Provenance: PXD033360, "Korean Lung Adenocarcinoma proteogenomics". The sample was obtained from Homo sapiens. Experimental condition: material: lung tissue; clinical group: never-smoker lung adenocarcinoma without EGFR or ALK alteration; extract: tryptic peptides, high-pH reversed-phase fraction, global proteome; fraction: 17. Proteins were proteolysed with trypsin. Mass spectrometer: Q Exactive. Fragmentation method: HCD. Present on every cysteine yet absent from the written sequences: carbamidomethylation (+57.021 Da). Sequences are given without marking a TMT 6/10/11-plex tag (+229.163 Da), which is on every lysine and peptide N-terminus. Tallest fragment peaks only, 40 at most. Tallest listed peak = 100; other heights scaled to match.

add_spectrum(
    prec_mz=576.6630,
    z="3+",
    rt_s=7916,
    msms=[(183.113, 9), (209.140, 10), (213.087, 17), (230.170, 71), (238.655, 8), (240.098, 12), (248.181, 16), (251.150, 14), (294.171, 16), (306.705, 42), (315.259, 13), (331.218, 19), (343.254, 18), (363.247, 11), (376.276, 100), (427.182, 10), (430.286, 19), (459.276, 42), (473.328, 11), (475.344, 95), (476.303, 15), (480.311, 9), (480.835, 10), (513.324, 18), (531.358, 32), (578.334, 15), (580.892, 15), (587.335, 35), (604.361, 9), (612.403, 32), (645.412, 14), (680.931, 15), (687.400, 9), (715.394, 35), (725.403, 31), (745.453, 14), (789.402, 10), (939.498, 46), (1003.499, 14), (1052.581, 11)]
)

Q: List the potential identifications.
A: ISM[Oxidation]PDVDLHVK, secure

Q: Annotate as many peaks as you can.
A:
mz,ion
376.276,y1 +K
475.344,y2 +V
612.403,y3 +H
306.705,y3 2+
363.247,y4 2+ +L
343.254,b1 +I
430.286,b2 +S
789.402,b5 +M[Oxidation]PD
1003.499,b7 +VD
513.324,b3-CH4SO
725.403,b5-CH4SO
939.498,b7-CH4SO
1052.581,b8-CH4SO
315.259,a1
427.182,internal-PDVD
230.170,intact tag

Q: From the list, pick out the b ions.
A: b1, b2, b5 and b7.

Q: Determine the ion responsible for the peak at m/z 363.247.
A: The signal at m/z 363.247 is annotated y4 2+: the last 4 residues (LHVK), charge 2+.

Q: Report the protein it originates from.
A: Neuroblast differentiation-associated protein AHNAK (AHNAK, Q09666), residues 697 to 707.

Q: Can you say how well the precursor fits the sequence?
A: A theoretical m/z of 576.6637 puts the error at -1.3 ppm.